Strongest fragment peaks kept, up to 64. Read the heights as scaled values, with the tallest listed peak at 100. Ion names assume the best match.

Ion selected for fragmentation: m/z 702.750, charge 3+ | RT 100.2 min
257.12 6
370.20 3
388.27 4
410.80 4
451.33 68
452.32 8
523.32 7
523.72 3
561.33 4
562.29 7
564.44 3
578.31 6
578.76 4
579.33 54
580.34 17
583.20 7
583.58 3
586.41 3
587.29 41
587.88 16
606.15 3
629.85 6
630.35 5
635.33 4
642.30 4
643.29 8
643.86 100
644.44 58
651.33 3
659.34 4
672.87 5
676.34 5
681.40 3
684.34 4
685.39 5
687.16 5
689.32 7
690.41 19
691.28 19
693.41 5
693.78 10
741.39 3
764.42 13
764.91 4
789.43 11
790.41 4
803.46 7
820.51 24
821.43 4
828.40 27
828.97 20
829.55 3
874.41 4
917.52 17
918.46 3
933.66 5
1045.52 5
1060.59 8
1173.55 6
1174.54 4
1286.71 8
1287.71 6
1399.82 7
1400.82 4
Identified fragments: {"451.33": "y1 +K[TMTpro]", "579.33": "y2 +Q", "820.51": "y4 +LQ", "410.80": "y4++", "933.66": "y5 +I", "676.34": "b3 +[TMTpro]-LEE", "789.43": "b4 +I", "917.52": "b5 +Q", "1045.52": "b6 +Q", "1173.55": "b7 +Q", "587.29": "b7++", "1286.71": "b8 +I", "643.86": "b8++", "1399.82": "b9 +L", "764.42": "b10++ +Q", "828.40": "b11++ +Q", "561.33": "y2-H2O", "690.41": "y3-NH3", "803.46": "y4-NH3", "578.31": "b7-H2O++", "452.32": "y1 13C", "580.34": "y2 13C", "790.41": "b4 13C", "821.43": "y4 13C", "918.46": "b5 13C", "1174.54": "b7 13C", "1287.71": "b8 13C", "1400.82": "b9 13C"}
Assignment: [TMTpro]-LEEIQQQILQQK[TMTpro] (prob. 0.99)
Modified residues: a TMTpro tag on the N-terminus and a TMTpro tag on K12
Monoisotopic mass: 2105.2341 Da
Cleavages seen: 9 of 11
Protein match: Nesprin-2 (SYNE2, Q8WXH0)
Protein positions: 1783-1794
Taxon: Homo sapiens
Observed mass: 2105.228 Da
Stretches of unproven order: L1-E3

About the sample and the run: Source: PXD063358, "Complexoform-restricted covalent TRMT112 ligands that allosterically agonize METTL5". Sample species: Homo sapiens. Recorded for this sample: strain: Ramos; material: cells; extract: streptavidin enrichment of probe-labelled proteins (protein-directed ABPP); method: TMT multiplex, MS3, Orbitrap; multiplexed conditions: DMSO or competitors FWG-1A, FWG-1B, FWG-2A, FWG-2B (50 µM, 3 h) followed by alkyne probes FWG-3A, FWG-3B, FWG-4A, FWG-4B (10 µM, 1 h); fraction: 08. Enzyme used for proteolysis: trypsin. Fragmentation type: CID. Low-resolution MS/MS; allow 0.5 m/z on fragment masses.